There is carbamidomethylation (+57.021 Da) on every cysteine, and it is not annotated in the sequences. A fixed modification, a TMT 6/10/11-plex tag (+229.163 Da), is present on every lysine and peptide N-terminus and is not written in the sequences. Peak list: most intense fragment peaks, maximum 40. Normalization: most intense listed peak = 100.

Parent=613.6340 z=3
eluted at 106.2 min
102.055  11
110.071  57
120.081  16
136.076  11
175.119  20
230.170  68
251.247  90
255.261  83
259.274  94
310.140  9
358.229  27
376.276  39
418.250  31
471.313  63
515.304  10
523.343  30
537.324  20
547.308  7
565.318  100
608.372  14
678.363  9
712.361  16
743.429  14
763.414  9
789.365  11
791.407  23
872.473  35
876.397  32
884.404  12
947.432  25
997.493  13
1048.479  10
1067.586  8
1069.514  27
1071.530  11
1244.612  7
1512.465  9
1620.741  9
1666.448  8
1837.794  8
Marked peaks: 175.119 (y1+ +R) | 789.365 (y6+) | 876.397 (y7+ +S) | 947.432 (y8+ +A) | 1048.479 (y9+ +T) | 418.250 (b2+ +ST) | 565.318 (b3+ +F) | 791.407 (b5+ +PE) | 547.308 (b3-H2O+) | 537.324 (a3+) | 763.414 (a5+) | 102.055 (imm. E) | 120.081 (imm. F) | 230.170 (tag ion)
ID: STFPETASNNEWAR
Match confidence: near certain
Theoretical neutral mass: 1837.8798 Da
Mass error: +0.2 ppm
Share of listed intensity explained: 35%
Cleavages seen: 7 of 13
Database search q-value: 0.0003
Taxon: Mytilus galloprovincialis
Neutral mass: 1837.880 Da
Residues the ladder does not order: S1-T2, P4-E5, N9-A13

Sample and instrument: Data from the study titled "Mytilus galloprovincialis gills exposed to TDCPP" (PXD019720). Sample organism: Mytilus galloprovincialis. Gill proteins extracted in urea/thiourea/CHAPS, pooled (4 gills), acetone-precipitated, reduced, alkylated, trypsin-digested, TMT6plex-labelled, high-pH reversed-phase fractionated (8 fractions); nanoLC-MS/MS on an LTQ Orbitrap Elite. The sample: run type: fraction series; material: gills; mixed conditions: control, solvent control (acetone) and TDCPP 10 µg/L at 7 and 28 days; extract: high pH reversed-phase peptide fraction; fraction: fraction 4. The proteins had been digested by trypsin. Instrument for these spectra: LTQ Orbitrap Elite.